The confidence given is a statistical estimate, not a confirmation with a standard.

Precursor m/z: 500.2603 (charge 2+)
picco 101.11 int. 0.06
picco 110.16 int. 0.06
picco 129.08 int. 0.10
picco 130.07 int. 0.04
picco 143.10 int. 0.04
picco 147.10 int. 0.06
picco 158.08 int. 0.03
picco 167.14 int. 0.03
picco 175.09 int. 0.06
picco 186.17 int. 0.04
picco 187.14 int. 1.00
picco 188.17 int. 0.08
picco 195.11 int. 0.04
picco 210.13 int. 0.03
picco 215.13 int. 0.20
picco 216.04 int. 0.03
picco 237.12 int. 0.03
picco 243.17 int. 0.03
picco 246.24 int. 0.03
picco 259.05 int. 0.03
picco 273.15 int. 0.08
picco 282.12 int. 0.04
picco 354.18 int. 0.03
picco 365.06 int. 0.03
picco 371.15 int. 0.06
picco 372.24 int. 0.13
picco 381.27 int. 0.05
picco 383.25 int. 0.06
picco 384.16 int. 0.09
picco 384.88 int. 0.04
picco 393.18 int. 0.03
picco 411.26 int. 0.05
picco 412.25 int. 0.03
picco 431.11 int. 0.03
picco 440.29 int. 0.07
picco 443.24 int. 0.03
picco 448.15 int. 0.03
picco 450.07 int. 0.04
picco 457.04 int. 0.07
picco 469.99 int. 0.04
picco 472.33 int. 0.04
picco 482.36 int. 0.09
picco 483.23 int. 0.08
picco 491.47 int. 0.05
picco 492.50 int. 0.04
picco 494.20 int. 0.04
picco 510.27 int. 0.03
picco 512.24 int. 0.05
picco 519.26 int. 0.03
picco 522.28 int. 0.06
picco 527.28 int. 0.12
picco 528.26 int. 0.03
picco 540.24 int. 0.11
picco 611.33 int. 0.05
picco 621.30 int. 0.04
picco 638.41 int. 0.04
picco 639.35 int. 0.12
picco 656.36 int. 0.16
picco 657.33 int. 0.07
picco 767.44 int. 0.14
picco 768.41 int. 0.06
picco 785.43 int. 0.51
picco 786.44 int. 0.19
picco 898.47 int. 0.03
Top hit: TLEESGHVK
Match confidence: 99%
PTMs: none
Chemical formula: C42H70N12O16
Calculated monoisotopic mass: 998.5033 Da
Backbone bonds with an ion: 8 of 8
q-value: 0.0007
Protein's organism: Trypanosoma brucei
Observed mass: 998.506 Da
Matched peaks: imm H 110.16 | y1-H2O 129.08 | y1 147.10 | a2 187.14 | b2 215.13 | y2 246.24 | y3 383.25 | y7-H2O^2 384.16 | y4 440.29 | y5-NH3 510.27 | y5 527.28 | y5+i 528.26 | y6-H2O 638.41 | y6-NH3 639.35 | y6 656.36 | y6+i 657.33 | y7-H2O 767.44 | y7 785.43 | y7+i 786.44 | y8 898.47

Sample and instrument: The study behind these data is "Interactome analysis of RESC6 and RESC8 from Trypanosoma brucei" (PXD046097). Source species: Trypanosoma brucei. Sample details: strain: procyclic form 29-13; material: mitochondrial extract; extract: streptavidin pulldown of biotinylated proteins; genotype: RESC6-TurboID, RESC14 RNAi. enzyme=trypsin. Note that the data were acquired on Orbitrap Fusion Lumos with HCD fragmentation. Expect fragment mass errors of up to 0.5 m/z.